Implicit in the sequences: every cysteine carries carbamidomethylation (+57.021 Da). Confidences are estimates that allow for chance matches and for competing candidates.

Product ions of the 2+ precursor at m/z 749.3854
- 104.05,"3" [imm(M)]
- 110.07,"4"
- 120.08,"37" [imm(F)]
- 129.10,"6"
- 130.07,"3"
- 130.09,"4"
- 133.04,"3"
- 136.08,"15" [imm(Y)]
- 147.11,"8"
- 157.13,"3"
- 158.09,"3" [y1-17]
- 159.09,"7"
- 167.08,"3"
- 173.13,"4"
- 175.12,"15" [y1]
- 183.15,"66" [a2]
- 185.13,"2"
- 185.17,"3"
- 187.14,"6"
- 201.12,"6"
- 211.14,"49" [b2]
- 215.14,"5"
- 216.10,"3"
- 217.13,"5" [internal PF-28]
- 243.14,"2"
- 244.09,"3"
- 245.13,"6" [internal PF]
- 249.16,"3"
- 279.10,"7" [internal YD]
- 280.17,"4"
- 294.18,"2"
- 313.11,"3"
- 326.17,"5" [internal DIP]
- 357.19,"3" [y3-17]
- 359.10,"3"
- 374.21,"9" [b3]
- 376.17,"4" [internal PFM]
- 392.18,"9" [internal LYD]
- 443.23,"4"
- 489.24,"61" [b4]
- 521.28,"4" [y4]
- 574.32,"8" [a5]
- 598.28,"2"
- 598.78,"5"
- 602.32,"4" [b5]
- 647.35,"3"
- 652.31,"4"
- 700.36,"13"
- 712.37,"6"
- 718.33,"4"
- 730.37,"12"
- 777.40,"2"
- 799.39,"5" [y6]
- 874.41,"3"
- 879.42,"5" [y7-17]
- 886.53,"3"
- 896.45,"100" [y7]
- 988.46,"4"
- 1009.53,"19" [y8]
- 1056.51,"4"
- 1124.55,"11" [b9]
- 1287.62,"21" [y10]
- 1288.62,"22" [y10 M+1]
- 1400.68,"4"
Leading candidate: PLYDIPFMFQAR
Reliability: 99%
Other possibilities: none
Modifications: none | Calculated mass: 1496.7486 Da | Mass error: +5.1 ppm | Matched intensity: 75% | Order taken from the database: P1-L2, F7-M8, Q10-A11

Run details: The peptides result from digestion with trypsin. Fragmented using HCD.